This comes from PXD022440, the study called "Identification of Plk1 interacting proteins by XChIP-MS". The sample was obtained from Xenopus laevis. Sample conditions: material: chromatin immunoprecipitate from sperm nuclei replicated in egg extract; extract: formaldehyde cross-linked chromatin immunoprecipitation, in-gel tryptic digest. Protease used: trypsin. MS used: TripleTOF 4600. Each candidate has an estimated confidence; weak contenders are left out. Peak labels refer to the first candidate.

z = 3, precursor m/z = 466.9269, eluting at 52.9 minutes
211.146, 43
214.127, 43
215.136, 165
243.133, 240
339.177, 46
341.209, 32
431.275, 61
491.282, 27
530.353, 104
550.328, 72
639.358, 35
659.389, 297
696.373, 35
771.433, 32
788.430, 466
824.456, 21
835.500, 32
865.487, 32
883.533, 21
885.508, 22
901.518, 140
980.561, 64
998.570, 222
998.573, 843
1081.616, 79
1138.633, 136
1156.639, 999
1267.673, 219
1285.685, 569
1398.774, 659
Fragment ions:
431.275	y3 +QKR
659.389	y5 +EV
788.430	y6 +E
901.518	y7 +L
998.570	y8 +P
1156.639	y10 +GT
1285.685	y11 +E
243.133	b2 +IE
980.561	y8-18
1081.616	y9-18
1138.633	y10-18
1267.673	y11-18
1398.774	prec
211.146	int(PL)
Putative IDs: {"IEGTPLEEVQKR": "confident, 99%"}
Modified residues: none; Formula: C60H103N17O21; Monoisotopic mass: 1397.7514 Da; Precursor error: +5.3 ppm; Backbone bonds with an ion: 7 of 11; Precursor neutral mass: 1397.759 Da; Order not fixed by the main ion series: G3-T4, E8-V9, Q10-R12